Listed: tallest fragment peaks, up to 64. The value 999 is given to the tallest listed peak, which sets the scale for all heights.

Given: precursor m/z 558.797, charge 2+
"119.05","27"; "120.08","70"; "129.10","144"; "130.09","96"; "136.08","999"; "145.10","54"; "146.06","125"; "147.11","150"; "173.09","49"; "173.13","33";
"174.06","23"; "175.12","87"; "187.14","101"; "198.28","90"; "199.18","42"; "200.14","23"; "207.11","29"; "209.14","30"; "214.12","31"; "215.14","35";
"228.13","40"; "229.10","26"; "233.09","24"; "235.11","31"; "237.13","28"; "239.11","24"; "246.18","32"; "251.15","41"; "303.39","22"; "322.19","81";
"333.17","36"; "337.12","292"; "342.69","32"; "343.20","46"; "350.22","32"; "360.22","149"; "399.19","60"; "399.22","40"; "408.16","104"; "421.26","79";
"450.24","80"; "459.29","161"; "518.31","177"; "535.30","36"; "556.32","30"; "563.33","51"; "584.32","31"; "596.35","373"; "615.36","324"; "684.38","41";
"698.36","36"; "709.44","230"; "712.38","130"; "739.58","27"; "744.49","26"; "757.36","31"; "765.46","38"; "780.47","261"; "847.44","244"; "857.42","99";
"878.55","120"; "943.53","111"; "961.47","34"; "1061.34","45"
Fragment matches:
  129.10 y1-H2O
  130.09 y1-NH3
  136.08 Y immonium
  146.06 a1
  147.11 y1
  174.06 b1
  207.11 int(YA-CO)
  209.14 int(HV-CO)
  214.12 int(VN)
  235.11 int(YA)
  237.13 int(HV)
  246.18 y2
  251.15 int(LH)
  322.19 int(ALH)
  337.12 b2
  343.20 y3-NH3
  350.22 int(LHV)
  360.22 y3
  408.16 b3
  421.26 int(ALHV)
  450.24 int(HVNV)
  459.29 y4
  596.35 y5
  709.44 y6
  757.36 b6
  780.47 y7
  943.53 y8
Assignment: (ac)-MYALHVNVK (almost certain, 99%)
Theoretical neutral mass: 1115.5798 Da
Matched intensity: 61%
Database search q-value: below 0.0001
Order not shown by the fragments: none

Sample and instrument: Source organism: Schistosoma mansoni. Recorded for this sample: material: esophageal fragment of adult worm; time: adult, 45 days after mouse infection. Proteins were cut into peptides with trypsin. The measurements were made on Q Exactive HF.